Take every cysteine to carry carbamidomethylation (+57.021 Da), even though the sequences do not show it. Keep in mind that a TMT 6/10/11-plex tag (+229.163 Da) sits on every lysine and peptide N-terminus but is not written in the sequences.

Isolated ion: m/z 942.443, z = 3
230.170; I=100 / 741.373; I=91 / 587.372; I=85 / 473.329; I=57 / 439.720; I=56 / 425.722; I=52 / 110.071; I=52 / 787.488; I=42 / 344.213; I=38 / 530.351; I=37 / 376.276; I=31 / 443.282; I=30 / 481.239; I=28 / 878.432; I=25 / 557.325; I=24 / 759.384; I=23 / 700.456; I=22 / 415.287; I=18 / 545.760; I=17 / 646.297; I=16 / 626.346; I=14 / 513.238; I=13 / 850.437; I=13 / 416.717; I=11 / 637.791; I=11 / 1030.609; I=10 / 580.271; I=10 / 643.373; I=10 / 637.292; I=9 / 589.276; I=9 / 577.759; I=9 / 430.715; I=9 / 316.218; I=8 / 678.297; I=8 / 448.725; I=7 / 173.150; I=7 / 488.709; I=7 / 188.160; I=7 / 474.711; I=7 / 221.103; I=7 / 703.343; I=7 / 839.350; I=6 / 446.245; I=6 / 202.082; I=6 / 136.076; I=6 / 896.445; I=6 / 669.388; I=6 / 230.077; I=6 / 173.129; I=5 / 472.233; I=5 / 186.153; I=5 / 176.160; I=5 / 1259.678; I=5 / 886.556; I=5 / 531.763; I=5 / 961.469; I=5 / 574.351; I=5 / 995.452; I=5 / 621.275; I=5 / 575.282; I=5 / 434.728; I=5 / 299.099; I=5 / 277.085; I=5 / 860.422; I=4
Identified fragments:
- 376.276: y1
- 473.329: y2
- 530.351: y3
- 587.372: y4
- 700.456: y5
- 787.488: y6
- 886.556: y7
- 1030.609: y9
- 1259.678: y11
- 344.213: b1
- 443.282: b2
- 557.325: b3
- 839.350: b5
- 488.709: b6++
- 626.346: b4-H3PO4
- 741.373: b5-H3PO4
- 878.432: b6-H3PO4
- 439.720: b6-H3PO4++
- 513.238: b7-H3PO4++
- 577.759: b8-H3PO4++
- 621.275: b9-H3PO4++
- 678.297: b10-H3PO4++
- 316.218: a1
- 415.287: a2
- 202.082: int. SN
- 230.077: int. ND
- 277.085: int. M[Oxidation]E
- 110.071: H immonium
- 230.170: tag ion
Proposed peptide: NVNS[Phospho]DHM[Oxidation]ESNINDSGVSLGGPK (very strong)
Molecular formula: C107[13C]8H188N31[15N]2O45PS
Theoretical neutral mass: 2824.3104 Da
Matched intensity: 70%
Source protein: E3 ubiquitin-protein ligase, putative (PF3D7_1004300, Q8IJZ4)
Organism: Plasmodium falciparum
Neutral mass: 2824.307 Da
Residues whose order the peaks leave open: S4-D5, M7-I11, N12-D13, S14-G15

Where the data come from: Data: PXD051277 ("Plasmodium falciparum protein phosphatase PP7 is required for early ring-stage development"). The sample analysed here came from Plasmodium falciparum 3D7. Experimental condition: strain: 3D7 DiCre PP7-HA:loxP; material: schizonts (saponin-lysed parasite pellet); medium: RPMI 1640 with Albumax II in human erythrocytes; extract: SMOAC phosphopeptide enrichment, basic reversed-phase fractionation; tmt channels: vehicle (DMSO) vs rapamycin-induced PP7 disruption, 5 each; fraction: fraction 4. The enzyme used for digestion was trypsin. For these measurements the instrument was Orbitrap Eclipse and fragmentation was done by HCD.